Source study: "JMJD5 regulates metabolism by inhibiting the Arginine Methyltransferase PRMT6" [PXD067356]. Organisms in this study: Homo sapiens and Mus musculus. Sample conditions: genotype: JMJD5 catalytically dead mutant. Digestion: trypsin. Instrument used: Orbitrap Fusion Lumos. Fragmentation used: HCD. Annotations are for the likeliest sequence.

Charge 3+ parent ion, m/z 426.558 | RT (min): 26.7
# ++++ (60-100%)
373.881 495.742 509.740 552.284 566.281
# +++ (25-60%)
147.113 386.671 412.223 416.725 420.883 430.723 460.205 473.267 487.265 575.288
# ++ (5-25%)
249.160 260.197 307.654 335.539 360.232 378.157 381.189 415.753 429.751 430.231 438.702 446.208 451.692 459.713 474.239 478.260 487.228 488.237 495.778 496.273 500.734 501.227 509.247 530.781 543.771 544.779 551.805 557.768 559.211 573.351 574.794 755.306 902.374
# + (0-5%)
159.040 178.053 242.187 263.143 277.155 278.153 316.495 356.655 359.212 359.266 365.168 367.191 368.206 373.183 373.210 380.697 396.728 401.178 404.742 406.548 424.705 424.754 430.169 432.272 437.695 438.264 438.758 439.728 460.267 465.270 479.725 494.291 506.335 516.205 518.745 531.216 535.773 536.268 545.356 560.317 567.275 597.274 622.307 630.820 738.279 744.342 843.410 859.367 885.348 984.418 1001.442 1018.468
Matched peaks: 147.113 = y1; 260.197 = y2; 359.266 = y3; 506.335 = y4; 360.232 = y6^2; 424.754 = y7^2; 335.539 = y8^3; 560.317 = y9^2; 373.881 = y9^3; 159.040 = b1; 430.169 = b3; 559.211 = b4; 386.671 = b6^2; 460.205 = b7^2; 1018.468 = b8; 509.740 = b8^2; 566.281 = b9^2; 242.187 = y2-H2O; 494.291 = y8-NH3^2; 551.805 = y9-NH3^2; 755.306 = b6-NH3; 378.157 = b6-NH3^2; 902.374 = b7-NH3; 451.692 = b7-NH3^2; 1001.442 = b8-NH3; 500.734 = b8-H2O^2; 501.227 = b8-NH3^2; 557.768 = b9-NH3^2; 531.216 = a4; 420.883 = p-NH3^3; 401.178 = int. DRE; 460.267 = int. GRFV
Top hit: (+43.01)-DDREGRFVLK - 0.75; none of these - 0.25